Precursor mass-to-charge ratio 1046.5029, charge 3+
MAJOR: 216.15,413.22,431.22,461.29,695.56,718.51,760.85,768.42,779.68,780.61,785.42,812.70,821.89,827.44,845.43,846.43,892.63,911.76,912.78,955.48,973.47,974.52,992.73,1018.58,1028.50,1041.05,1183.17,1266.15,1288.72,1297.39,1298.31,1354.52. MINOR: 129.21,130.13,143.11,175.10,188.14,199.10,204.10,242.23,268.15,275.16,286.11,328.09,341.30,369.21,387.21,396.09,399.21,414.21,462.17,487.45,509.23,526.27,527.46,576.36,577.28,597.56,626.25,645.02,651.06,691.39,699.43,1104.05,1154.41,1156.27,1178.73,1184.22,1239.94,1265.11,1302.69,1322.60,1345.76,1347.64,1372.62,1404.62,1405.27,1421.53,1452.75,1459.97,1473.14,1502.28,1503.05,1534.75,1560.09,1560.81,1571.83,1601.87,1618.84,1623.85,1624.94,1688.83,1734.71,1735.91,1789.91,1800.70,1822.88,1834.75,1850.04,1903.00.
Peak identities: y2+ +KK = 275.16, y3+ +W = 461.29, y4+ +D = 576.36, y5+ +D = 691.39, y7+ +PG = 845.43, y8+ +K = 973.47, y8++ = 487.45, y11+ +TTI = 1288.72, y12++ +T = 695.56, y14+ +SM(+15.99) = 1623.85, y14++ = 812.70, y16+ +AQ = 1822.88, y17+++ +Q = 651.06, y19++ +QQ = 1104.05, y20++ +T = 1154.41, y21++ +G = 1183.17, y23++ +NN(+0.98) = 1297.39, y24++ +I = 1354.52, y25++ +T = 1404.62, b2+ +NT = 216.15, b4+ +NT = 431.22, b7++ +INN(+0.98) = 387.21, b15+ = 1601.87, y1-NH3+ = 130.13, y8-H2O+ = 955.48, y26-H2O++ = 1452.75, b2-NH3+ = 199.10, b4-H2O+ = 413.22, b5-H2O+ = 526.27, a2+ = 188.14, y11++ or y17-H2O+++ = 645.02, y7-H2O+ or y22+++ = 827.44, y3+ 13C = 462.17, y7+ 13C = 846.43, y8+ 13C = 974.52, y14+ 13C = 1624.94
Peptide: NTNTINN(+0.98)GTQQQAQSM(+15.99)TTTIKPGDDWKK
P(correct): 0.50
Next best: NTNTIN(+0.98)NGTQQQAQSM(+15.99)TTTIKPGDDWKK, 0.35; NTNTINNGTQQQAQSM(+15.99)TTTIKPGDDWKK via the M+1 peak, 0.15
Protein's organism: Homo sapiens
Measured neutral mass: 3136.487 Da

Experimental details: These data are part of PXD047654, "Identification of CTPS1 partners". Derived from Homo sapiens. Conditions of this sample: strain: HEK293T; material: cells; extract: GFP-Trap immunoprecipitate, on-bead tryptic digest. The digestion used trypsin. The fragmentation method was HCD, and the measurements were made on Orbitrap Fusion. Fragment tolerance: 0.5 m/z.